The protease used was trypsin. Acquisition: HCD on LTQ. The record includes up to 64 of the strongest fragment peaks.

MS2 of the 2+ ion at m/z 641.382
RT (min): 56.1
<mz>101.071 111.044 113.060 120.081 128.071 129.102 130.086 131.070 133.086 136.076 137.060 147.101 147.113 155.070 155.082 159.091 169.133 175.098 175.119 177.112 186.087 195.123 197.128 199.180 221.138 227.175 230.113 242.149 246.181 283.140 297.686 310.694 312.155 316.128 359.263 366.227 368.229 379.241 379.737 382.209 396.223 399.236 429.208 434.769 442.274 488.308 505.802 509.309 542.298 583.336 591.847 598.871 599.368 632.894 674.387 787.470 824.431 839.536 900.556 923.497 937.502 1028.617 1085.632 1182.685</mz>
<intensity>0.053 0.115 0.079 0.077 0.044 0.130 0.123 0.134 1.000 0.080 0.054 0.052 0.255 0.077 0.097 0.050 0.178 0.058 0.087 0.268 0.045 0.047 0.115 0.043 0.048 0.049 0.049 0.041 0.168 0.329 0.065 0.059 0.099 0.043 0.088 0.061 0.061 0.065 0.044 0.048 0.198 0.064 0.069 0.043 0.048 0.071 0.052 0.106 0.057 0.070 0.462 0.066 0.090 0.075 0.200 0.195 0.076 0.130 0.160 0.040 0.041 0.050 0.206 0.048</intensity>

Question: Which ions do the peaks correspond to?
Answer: 147.113 y1 +K, 246.181 y2 +V, 359.263 y3 +I, 488.308 y4 +E, 674.387 y5 +W, 787.470 y6 +I, 900.556 y7 +L, 1028.617 y8 +Q, 1085.632 y9 +G, 1182.685 y10 +P, 591.847 y10 2+, 197.128 b2 +VP, 382.209 b4 +GQ, 923.497 b8, 129.102 y1-H2O, 130.086 y1-NH3, 505.802 y8-H2O 2+, 583.336 y10-NH3 2+, 169.133 a2, 283.140 int. PGQ, 396.223 int. PGQL, 509.309 int. PGQLI, 542.298 int. LIWE, 101.071 imm. Q, 159.091 imm. W

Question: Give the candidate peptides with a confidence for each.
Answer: {"VPGQLIWEIVK": 0.99}

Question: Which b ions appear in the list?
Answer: b2, b4 and b8.